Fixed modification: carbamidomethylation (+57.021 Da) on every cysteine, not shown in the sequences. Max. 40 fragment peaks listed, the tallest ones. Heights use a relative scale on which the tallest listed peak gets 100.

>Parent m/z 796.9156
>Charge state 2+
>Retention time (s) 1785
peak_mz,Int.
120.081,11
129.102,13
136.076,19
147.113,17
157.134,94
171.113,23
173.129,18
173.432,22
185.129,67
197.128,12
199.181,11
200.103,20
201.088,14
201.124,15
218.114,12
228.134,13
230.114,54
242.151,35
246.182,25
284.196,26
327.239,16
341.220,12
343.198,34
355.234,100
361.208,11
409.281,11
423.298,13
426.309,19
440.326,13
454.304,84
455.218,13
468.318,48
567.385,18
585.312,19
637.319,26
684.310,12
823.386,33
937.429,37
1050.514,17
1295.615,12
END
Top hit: AILGSTLNGEFEDVK
Estimated probability: 99%
Modifications: none | Error: +4.6 ppm | Share of listed intensity explained: 54% | Bond coverage: 10 of 14 | Measured neutral mass: 1591.817 Da | Peptide ends: one end was not made by the enzyme | Residues whose order the peaks leave open: A1-I2, S5-T6, G9-E10, F11-E12
Fragment annotation:
* 120.081 = immonium F
* 129.102 = y1-H2O
* 147.113 = y1
* 157.134 = a2
* 171.113 = internal LG
* 185.129 = b2
* 228.134 = internal LN
* 246.182 = y2
* 284.196 = internal ILG
* 327.239 = a4
* 343.198 = y3-H2O
* 355.234 = b4
* 361.208 = y3
* 637.319 = y5
* 823.386 = y7
* 937.429 = y8
* 1050.514 = y9
* 1295.615 = y12

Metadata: The material is from Arabidopsis thaliana. Recorded for this sample: strain: T87 cell line; material: cultured cells; genotype: stably expressing 3xFLAG-10xHis-NRPE1 and GFP; extract: anti-FLAG affinity purified Pol V complex; medium: JPL3 medium. The proteins were cleaved with trypsin. Instrument: Q Exactive, HCD.